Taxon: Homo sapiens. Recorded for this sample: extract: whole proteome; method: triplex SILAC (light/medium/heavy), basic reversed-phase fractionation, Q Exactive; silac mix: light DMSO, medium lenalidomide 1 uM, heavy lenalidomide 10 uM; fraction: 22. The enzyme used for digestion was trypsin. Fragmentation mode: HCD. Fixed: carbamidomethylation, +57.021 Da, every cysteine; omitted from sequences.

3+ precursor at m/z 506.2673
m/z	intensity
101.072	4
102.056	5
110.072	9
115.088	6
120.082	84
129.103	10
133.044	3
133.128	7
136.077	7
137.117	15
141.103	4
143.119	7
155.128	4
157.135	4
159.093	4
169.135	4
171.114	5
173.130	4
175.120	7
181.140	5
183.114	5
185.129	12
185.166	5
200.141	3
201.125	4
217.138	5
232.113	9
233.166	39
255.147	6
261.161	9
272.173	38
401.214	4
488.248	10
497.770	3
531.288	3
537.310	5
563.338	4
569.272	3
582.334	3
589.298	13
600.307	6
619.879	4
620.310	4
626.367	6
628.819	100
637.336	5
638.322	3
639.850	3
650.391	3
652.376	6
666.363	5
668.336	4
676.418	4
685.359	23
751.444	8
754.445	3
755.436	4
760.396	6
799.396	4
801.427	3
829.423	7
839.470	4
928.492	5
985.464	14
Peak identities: y1 at 175.12 | y2 at 272.17 | y3 at 401.21 | y4 at 488.25 | y5 at 589.30 | y10^2 at 600.31 | y11^2 at 628.82 | y12^2 at 685.36 | b2 at 261.16 | b7 at 829.42 | b8 at 928.49 | y2-NH3 at 255.15 | y7-H2O at 799.40 | y11-NH3^2 at 620.31 | a2 at 233.17 | a7 at 801.43 | int LG-CO at 143.12 | int LG at 171.11 | int VT-CO at 173.13 | int VT-H2O at 183.11 | int VT at 201.13 | imm(E) at 102.06 | imm(F) at 120.08
Top hit: FLGPREEVTSEPR (99%)
Modified residues: none | Elemental formula: C66H105N19O22 | Theoretical neutral mass: 1515.7682 Da | From protein: NEDD4-binding protein 2-like 2 (N4BP2L2, Q92802) | Position in protein: 10-22 | Precursor neutral mass: 1515.780 Da | Order taken from the database: P4-E7